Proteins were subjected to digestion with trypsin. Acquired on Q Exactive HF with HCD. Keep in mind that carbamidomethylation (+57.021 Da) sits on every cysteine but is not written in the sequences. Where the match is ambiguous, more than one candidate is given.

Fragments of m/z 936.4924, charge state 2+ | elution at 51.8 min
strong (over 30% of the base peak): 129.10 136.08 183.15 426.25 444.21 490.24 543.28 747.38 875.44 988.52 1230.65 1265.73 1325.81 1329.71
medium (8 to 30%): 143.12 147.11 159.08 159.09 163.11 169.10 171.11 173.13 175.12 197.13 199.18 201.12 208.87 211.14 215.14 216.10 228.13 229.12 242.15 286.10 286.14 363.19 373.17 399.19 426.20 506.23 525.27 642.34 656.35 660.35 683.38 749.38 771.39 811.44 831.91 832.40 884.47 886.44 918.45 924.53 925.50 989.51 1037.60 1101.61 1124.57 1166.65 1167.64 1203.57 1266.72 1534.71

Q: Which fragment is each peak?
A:
b2	159.08
y1	175.12
AVD internal	286.14
b4	373.17
b5-H2O	426.20
b5	444.21
y4	490.24
b6-H2O	525.27
b6	543.28
b7	642.34
y12-H2O(2+)	656.35
y6	660.35
y7	747.38
b8	771.39
y8-CH4SO	811.44
y8	875.44
b9	884.47
y9-CH4SO	924.53
y9	988.52
y10	1101.61
y11-CH4SO	1166.65
y11	1230.65
y12	1329.71

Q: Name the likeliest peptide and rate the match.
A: SAVDAVVEILQSGIPM[Oxidation]AR
Reliability: 0.90

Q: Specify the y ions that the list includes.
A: y1, y4, y6, y7, y8, y9, y10, y11 and y12.

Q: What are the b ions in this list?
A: b2, b4, b5, b6, b7, b8 and b9.